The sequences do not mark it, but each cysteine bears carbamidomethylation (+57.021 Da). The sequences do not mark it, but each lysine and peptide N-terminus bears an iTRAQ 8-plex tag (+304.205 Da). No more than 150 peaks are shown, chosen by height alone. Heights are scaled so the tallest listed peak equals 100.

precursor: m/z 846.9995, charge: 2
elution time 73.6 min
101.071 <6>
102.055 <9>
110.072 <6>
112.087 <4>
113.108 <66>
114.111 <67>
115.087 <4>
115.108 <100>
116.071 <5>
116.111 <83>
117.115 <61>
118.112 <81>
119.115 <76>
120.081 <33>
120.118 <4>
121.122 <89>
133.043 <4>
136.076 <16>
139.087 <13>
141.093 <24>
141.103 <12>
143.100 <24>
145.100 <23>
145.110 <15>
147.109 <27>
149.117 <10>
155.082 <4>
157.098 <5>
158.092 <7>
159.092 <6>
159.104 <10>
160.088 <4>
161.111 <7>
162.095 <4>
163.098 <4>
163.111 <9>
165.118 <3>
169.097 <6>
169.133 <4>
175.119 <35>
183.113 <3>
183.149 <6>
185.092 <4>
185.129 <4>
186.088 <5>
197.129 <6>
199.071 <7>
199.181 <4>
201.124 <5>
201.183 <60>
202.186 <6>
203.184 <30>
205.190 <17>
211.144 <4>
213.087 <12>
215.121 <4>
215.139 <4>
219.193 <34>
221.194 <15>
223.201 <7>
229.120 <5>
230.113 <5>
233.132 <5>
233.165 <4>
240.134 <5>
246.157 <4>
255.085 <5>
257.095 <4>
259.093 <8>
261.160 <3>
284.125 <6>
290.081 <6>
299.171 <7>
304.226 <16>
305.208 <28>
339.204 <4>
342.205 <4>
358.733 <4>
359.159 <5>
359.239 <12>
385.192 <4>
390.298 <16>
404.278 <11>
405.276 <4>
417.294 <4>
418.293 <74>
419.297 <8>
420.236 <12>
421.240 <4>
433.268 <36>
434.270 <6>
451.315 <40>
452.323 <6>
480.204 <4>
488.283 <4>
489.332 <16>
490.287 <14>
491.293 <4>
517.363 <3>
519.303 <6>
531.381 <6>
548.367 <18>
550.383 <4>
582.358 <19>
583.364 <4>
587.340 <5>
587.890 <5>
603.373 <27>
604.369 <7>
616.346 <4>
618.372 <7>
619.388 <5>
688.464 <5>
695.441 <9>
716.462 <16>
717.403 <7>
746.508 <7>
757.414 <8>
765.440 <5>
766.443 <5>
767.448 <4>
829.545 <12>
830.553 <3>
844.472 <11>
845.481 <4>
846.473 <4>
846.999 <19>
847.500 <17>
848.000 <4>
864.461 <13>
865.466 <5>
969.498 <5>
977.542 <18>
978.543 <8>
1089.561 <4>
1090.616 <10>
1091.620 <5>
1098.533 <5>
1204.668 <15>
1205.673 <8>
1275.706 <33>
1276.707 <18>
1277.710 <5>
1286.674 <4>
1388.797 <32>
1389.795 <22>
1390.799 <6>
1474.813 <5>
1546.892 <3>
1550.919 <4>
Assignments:
175.119	y1
246.157	y2
359.239	y3
488.283	y4
616.346	y5
717.403	y6
864.461	y7
977.542	y8
1090.616	y9
1204.668	y10
1275.706	y11
418.293	b1
489.332	b2
603.373	b3
716.462	b4
829.545	b5
158.092	y1-NH3
390.298	a1
688.464	a4
846.999	parent(2+)
299.171	int ANI
101.071	imm(Q)
102.055	imm(E)
112.087	imm(R-NH3)
113.108	reporter
114.111	reporter
115.108	reporter
116.111	reporter
117.115	reporter
118.112	reporter
119.115	reporter
120.118	reporter
121.122	reporter
419.297	b1 iso1
830.553	b5 iso1
847.500	parent(2+) iso1
848.000	parent(2+) iso2
865.466	y7 iso1
978.543	y8 iso1
1091.620	y9 iso1
1205.673	y10 iso1
1276.707	y11 iso1
1277.710	y11 iso2
Possible identities:
1. LANILFTQELAR	99%
Monoisotopic mass: 1691.9877 Da | Precursor mass error: -1.9 ppm | Share of listed intensity explained: 51% | Bond coverage: 11 of 11 | From protein: Retinol dehydrogenase 11 (RDH11, Q8TC12) | Residues: 207-218 | Precursor neutral mass: 1691.984 Da | Order not shown by the fragments: none

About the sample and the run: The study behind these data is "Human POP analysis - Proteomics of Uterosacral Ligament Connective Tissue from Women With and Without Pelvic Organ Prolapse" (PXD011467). The sample derives from Homo sapiens. For digestion, trypsin was used. Source instrument: Q Exactive.